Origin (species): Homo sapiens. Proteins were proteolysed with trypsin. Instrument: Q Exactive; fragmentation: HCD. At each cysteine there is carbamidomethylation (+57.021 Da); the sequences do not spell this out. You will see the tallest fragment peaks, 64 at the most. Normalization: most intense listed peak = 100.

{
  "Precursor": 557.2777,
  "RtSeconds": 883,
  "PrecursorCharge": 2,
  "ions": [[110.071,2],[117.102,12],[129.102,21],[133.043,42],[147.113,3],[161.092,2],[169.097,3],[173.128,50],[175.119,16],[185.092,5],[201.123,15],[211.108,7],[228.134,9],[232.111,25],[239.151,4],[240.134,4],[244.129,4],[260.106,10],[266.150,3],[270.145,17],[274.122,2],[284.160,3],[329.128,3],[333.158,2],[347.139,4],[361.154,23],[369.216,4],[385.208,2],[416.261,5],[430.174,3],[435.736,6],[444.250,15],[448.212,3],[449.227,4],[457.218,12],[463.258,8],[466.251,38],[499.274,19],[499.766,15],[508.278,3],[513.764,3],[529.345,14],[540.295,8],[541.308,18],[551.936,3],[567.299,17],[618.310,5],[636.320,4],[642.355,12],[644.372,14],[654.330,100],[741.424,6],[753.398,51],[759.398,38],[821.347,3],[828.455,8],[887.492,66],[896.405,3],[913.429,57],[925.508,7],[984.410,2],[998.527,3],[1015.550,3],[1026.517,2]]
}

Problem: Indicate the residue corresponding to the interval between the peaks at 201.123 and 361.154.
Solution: A gap of 160.031 fits cysteine (C) with carbamidomethylation, residue mass 160.031.

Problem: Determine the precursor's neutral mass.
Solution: First m/z − 1.00728, then × 2: 1112.541 Da.

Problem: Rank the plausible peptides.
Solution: SLCVSTPGHR (confidence 99%)

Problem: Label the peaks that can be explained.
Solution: {"110.07": "Imm-H", "133.04": "Imm-C(cam)", "173.13": "a2", "175.12": "y1", "201.12": "b2", "232.11": "int CV-28", "260.11": "int CV", "274.12": "int LC", "329.13": "int CVS-18", "333.16": "a3", "347.14": "int CVS", "361.15": "b3", "385.21": "int VSTP", "448.21": "y8-18(2+)", "449.23": "y4-17", "457.22": "y8(2+)", "466.25": "y4", "513.76": "y9(2+)", "567.30": "y5", "636.32": "y6-18", "654.33": "y6", "753.40": "y7", "896.41": "y8-17", "913.43": "y8", "1026.52": "y9"}
Probable second peptide in the scan: VQKDDIQIR, charge 2, m/z 557.81; its peaks: b2 228.13, y3 416.26, y4 529.35, y5 644.37, y6 759.40, y7 887.49, y8 1015.55